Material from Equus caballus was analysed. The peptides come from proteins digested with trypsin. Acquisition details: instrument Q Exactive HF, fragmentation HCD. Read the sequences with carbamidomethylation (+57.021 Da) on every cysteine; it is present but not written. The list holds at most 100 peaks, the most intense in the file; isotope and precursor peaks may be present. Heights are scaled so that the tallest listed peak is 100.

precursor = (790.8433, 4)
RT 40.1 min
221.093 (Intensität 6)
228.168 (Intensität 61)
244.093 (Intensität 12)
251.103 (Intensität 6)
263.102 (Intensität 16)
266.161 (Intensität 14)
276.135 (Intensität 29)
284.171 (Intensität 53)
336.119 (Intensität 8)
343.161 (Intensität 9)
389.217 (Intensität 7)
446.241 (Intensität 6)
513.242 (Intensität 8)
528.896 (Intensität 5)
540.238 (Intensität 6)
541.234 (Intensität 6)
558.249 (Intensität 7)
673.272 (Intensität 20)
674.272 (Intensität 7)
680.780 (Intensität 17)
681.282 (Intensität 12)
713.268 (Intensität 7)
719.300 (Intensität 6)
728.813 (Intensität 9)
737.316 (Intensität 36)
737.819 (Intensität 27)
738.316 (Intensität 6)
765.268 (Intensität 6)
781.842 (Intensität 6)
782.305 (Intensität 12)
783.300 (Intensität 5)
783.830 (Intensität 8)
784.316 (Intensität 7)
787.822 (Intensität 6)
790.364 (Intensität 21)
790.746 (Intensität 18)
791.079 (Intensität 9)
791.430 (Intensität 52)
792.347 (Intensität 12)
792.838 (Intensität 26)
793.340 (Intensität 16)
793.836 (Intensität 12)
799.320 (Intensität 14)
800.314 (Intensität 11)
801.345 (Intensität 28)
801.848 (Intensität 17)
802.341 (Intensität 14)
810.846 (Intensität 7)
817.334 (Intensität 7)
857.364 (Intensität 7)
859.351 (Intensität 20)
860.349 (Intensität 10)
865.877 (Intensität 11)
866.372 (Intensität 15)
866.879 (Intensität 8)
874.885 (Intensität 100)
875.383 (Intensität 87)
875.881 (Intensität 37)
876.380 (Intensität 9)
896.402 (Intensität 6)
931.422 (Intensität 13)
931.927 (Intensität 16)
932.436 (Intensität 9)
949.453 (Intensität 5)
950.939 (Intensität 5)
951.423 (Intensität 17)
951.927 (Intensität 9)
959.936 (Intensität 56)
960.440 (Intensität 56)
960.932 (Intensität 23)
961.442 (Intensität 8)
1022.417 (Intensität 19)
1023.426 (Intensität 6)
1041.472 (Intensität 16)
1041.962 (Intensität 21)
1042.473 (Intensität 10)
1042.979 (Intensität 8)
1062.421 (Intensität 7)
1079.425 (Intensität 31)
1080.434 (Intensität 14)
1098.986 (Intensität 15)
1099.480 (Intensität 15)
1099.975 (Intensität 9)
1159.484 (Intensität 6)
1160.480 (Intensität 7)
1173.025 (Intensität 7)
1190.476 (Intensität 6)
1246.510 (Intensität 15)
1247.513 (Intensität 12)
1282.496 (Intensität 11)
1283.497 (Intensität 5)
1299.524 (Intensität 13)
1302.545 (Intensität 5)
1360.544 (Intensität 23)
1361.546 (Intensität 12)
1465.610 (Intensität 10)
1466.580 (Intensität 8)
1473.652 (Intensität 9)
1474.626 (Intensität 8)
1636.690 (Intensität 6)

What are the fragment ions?
- 284.171: y2 +HK
- 513.242: y4 +ND
- 859.351: y6 +WC
- 1022.417: y7 +Y
- 1159.484: y8 +H
- 1246.510: y9 +S
- 1360.544: y10 +N
- 680.780: y10^2
- 1473.652: y11 +I
- 737.316: y11^2
- 801.345: y12^2 +Q
- 874.885: y13^2 +F
- 931.422: y14^2 +I
- 959.936: y15^2 +G
- 1041.472: y16^2 +Y
- 1098.986: y17^2 +D
- 343.161: b3 +VNE
- 558.249: b5 +NT
- 673.272: b6 +D
- 817.334: b8 +GS
- 1079.425: b10 +FD
- 1299.524: b12 +YG
- 266.161: y2-H2O
- 728.813: y11-NH3^2
- 792.838: y12-NH3^2
- 865.877: y13-H2O^2
- 866.372: y13-NH3^2
- 950.939: y15-H2O^2
- 951.423: y15-NH3^2
- 1465.610: y24-NH3^2
- 540.238: b5-H2O
- 541.234: b5-NH3
- 713.268: b7-NH3
- 799.320: b8-H2O
- 1062.421: b10-NH3
- 1282.496: b12-NH3
- 221.093: internal YG
- 244.093: internal NE
- 263.102: internal FD
- 276.135: internal FQ
- 336.119: internal DYG
- 389.217: internal IFQ
- 446.241: internal GIFQ
- 674.272: b6 isotope
- 681.282: y10^2 isotope
- 737.819: y11^2 isotope
- 738.316: y11^2 2nd isotope
- 793.340: y12-NH3^2 isotope
- 793.836: y12-NH3^2 2nd isotope
- 801.848: y12^2 isotope
- 860.349: y6 isotope
- 866.879: y13-NH3^2 isotope
- 875.383: y13^2 isotope
- 875.881: y13^2 2nd isotope
- 876.380: y13^2 3rd isotope
- 931.927: y14^2 isotope
- 932.436: y14^2 2nd isotope
- 951.927: y15-NH3^2 isotope
- 960.440: y15^2 isotope
- 1023.426: y7 isotope
- 1080.434: b10 isotope
- 1099.480: y17^2 isotope
- 1099.975: y17^2 2nd isotope
- 1160.480: y8 isotope
- 1247.513: y9 isotope
- 1283.497: b12-NH3 isotope
- 1361.546: y10 isotope

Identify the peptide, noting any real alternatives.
{"VNENTDGSFDYGIFQINSHYWCNDHK": "secure, 99%"}

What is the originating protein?
Lysozyme like 6 (LYZL6, F6YHQ0), residues 86 to 111; number of other genes with the same peptide: 1.

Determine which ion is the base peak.
Identity of m/z 874.885: y13^2 - the last 13 residues (FQINSHYWCNDHK), charge 2+.